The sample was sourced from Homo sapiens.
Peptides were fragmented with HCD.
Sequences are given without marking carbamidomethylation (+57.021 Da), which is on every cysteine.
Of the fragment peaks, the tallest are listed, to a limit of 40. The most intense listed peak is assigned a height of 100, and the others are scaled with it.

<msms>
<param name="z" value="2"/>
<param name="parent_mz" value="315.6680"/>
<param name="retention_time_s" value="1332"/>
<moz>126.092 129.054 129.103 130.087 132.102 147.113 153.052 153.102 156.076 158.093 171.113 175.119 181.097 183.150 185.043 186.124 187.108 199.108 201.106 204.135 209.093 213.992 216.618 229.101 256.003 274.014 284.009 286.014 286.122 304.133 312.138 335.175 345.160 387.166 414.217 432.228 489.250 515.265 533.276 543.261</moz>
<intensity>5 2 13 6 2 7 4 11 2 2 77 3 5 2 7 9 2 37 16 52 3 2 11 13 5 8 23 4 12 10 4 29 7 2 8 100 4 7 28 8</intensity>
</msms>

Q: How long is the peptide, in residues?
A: Its length is 6 residues.

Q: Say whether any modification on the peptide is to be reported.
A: None to report.

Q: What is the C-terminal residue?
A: The residue is lysine (K).

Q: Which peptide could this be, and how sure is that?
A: PTPMGK (confident, 99%)

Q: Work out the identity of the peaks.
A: 129.103 = y(1)-H2O, 130.087 = y(1)-NH3, 147.113 = y(1), 171.113 = a(2), 181.097 = b(2)-H2O, 186.124 = y(2)-H2O, 187.108 = y(2)-NH3, 199.108 = b(2), 201.106 = int. PM-CO, 204.135 = y(2), 216.618 = y(4)++, 229.101 = int. PM, 286.122 = int. PMG, 335.175 = y(3), 414.217 = y(4)-H2O, 432.228 = y(4), 515.265 = y(5)-H2O, 533.276 = y(5)

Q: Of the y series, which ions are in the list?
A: y1, y2, y3, y4 and y5.

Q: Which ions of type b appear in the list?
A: b2.

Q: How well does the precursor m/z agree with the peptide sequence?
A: Computed m/z 315.6676, giving +1.2 ppm error.